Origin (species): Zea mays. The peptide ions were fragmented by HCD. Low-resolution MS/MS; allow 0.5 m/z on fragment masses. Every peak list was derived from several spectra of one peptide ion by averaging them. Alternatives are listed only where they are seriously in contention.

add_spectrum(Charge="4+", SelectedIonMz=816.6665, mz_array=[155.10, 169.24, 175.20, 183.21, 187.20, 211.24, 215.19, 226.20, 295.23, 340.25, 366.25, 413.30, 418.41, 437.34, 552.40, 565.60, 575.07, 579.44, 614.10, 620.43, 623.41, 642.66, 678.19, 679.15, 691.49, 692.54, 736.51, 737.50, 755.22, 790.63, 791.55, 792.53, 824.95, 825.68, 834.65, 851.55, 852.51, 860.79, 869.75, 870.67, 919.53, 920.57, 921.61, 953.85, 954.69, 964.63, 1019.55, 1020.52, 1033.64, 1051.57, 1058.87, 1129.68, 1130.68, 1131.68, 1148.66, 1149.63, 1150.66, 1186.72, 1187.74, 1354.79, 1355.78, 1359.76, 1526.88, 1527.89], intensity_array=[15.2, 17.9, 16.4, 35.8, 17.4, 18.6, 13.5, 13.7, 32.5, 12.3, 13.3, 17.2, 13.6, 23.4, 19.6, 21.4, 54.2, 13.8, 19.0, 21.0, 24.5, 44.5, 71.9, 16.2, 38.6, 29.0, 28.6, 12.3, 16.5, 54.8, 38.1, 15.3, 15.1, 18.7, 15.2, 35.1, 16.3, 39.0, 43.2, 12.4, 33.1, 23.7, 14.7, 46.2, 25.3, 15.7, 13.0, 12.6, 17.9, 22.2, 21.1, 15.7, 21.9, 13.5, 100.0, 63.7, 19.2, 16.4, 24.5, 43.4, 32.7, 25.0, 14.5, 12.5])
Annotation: 175.20 (y1), 437.34 (y3), 552.40 (y4), 575.07 (y10++), 579.44 (b5), 614.10 (b11++), 623.41 (y5), 642.66 (b12++), 678.19 (b13++), 736.51 (y6), 737.50 (y6 M+1), 755.22 (b15++), 790.63 (b16++), 851.55 (y7), 852.51 (y7 M+1), 869.75 (b18++), 953.85 (b20++), 964.63 (y8), 1019.55 (y21++), 1033.64 (y9-H2O), 1051.57 (y9), 1058.87 (b22++), 1130.68 (y10-H2O), 1148.66 (y10), 1149.63 (y10 M+1), 1354.79 (b13), 1355.78 (b13 M+1), 1526.88 (y14), 1527.89 (y14 M+1)
Peptide matches:
1. HGRLDVLYSNAGAPGASAPAPLPSLDLADFDR 0.99
Modified residues: none | Chemical formula: C144H223N41O46 | Matched intensity: 56%